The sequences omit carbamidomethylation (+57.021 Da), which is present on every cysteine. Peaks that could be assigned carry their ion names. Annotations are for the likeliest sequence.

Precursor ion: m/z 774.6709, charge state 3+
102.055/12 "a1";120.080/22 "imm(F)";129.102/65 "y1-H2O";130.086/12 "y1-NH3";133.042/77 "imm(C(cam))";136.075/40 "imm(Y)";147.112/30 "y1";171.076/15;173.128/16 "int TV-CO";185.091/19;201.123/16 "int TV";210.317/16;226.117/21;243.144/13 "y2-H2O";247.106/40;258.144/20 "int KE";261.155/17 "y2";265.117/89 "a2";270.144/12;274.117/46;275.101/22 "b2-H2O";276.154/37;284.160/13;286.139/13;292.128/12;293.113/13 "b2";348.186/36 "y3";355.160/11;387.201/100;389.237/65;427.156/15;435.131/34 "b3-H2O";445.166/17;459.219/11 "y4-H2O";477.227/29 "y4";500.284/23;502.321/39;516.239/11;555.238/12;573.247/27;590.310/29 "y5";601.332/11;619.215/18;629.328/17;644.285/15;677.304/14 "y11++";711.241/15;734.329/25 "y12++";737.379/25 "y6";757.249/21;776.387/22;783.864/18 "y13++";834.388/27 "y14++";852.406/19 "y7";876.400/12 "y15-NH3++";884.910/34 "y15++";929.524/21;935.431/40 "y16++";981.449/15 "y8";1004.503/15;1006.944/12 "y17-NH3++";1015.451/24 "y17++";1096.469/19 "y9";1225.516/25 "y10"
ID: EYCTTTVNKEDEDFLESNK
Estimated confidence: almost certain, 99%
Molecular formula: C97H148N24O40S | Precursor error: -4.2 ppm | Matched intensity: 56% | Order not shown by the fragments: E1-Y2

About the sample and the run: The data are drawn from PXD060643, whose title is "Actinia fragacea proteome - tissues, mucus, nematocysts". The sample derives from Actinia fragacea. Sample details: extract: SDT buffer protein extract, trypsin digest. Protein cleavage by trypsin. Acquired on Q Exactive HF with HCD.